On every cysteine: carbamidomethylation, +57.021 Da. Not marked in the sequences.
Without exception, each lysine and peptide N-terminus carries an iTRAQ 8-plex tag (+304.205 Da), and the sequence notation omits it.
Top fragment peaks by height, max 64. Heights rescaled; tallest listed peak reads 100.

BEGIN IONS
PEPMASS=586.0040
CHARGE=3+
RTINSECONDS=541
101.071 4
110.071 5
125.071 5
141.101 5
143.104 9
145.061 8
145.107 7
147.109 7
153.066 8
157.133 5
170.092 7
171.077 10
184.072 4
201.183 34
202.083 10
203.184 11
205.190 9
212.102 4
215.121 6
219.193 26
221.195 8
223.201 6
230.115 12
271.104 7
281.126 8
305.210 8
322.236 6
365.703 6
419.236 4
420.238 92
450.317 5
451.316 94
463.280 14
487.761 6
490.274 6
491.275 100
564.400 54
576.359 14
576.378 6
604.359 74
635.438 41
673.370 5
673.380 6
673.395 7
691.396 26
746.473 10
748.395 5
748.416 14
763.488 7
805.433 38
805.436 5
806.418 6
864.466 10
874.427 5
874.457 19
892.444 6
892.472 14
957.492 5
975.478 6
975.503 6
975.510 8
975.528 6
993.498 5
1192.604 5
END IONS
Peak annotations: 491.28 b2, 451.32 y1, 420.24 b1, 604.36 b3, 564.40 y2, 635.44 y3, 691.40 b4, 874.46 b7-H2O, 892.47 b7, 748.42 b5, 463.28 a2, 576.36 a3, 230.12 internal TQ, 746.47 y4-NH3, 864.47 a7, 202.08 internal SGG, 145.06 internal SG, 305.21 intact tag, 763.49 y4, 975.50 b8-H2O, 673.38 b4-H2O, 805.44 b6, 1192.60 b10, 993.50 b8, 184.07 internal SGG-H2O, 212.10 internal TQ-H2O, 101.07 imm(Q)
Putative peptide: DAISGGSTQAIK, probability 0.99
Modifications: only the fixed ones | Elemental formula: C61[13C]14H130N20[15N]2O25 | Mass error: -4.9 ppm | Matched intensity: 67% | Measured neutral mass: 1754.990 Da | Order not shown by the fragments: none

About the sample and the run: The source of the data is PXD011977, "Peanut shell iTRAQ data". Taxon: Arachis hypogaea. The proteins were cleaved with trypsin. Instrument | TripleTOF 5600.